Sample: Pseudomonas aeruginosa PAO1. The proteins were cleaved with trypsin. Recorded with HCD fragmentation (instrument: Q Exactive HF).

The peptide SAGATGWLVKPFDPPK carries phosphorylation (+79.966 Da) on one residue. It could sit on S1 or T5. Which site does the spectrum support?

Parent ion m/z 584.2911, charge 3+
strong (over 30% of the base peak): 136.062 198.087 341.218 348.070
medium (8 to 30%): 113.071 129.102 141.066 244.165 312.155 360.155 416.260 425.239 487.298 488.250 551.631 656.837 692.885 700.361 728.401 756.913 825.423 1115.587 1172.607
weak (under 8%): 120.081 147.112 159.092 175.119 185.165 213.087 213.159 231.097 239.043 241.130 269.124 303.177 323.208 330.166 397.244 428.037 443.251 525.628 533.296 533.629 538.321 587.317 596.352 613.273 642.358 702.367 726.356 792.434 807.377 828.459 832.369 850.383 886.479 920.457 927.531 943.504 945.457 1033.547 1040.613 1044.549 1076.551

S(ph)AGATGWLVKPFDPPK, modified at S1. Take y12^2+ at 692.885, y13^2+ at 728.401 and y14^2+ at 756.913: this evidence fits S1 and not T5.

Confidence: confident
Fragment ions: 120.081 [imm. F], 129.102 [y1-H2O], 141.066 [b2-H3PO4], 147.112 [y1], 159.092 [imm. W], 185.165 [int. LV-CO], 198.087 [b3-H3PO4], 213.087 [int. DP], 213.159 [int. LV], 239.043 [b2], 244.165 [y2], 269.124 [b4-H3PO4], 323.208 [y3-H2O], 341.218 [y3], 360.155 [int. PFD], 488.250 [int. KPFD], 551.631 [precursor-H3PO4^3+], 613.273 [b7-H3PO4], 642.358 [y11^2+], 656.837 [b13-H3PO4^2+], 692.885 [y12^2+], 700.361 [y6], 726.356 [b8-H3PO4], 728.401 [y13^2+], 756.913 [y14^2+], 792.434 [y15^2+], 825.423 [b9-H3PO4], 828.459 [y7], 927.531 [y8], 1040.613 [y9]